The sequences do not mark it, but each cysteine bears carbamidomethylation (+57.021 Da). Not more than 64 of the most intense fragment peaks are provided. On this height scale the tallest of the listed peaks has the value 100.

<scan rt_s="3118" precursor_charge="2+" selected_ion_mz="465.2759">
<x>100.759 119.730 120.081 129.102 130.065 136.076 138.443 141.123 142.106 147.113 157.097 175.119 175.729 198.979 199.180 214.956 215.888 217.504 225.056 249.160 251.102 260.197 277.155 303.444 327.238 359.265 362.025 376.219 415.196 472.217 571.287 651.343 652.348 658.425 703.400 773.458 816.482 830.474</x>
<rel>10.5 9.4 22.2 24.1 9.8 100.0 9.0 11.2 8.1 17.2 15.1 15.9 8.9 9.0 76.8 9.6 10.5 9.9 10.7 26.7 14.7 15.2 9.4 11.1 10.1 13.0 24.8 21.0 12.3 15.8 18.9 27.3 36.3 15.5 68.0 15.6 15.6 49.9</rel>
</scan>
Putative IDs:
- VGDWLVIK	firm
Error: -1.0 ppm | Explained intensity: 31% | Backbone bonds with an ion: 6 of 7 | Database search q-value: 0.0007 | Source protein: Uncharacterized protein Rv0569 (Rv0569, P9WM83) | Precursor neutral mass: 928.537 Da
Fragment matches:
129.102: a2
147.113: y1
157.097: b2
260.197: y2
359.265: y3
415.196: int. DWL
472.217: int. GDWL
571.287: b5
652.348: b6-18
658.425: y5
773.458: y6
830.474: y7

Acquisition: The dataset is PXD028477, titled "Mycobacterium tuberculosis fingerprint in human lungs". The study's record names Homo sapiens and Mycobacterium tuberculosis H37Rv. Sample conditions: material: exhaled breath condensate; extract: total protein, trypsin digest. The proteins were cleaved with trypsin. Mass spectrometer used: Q Exactive HF-X.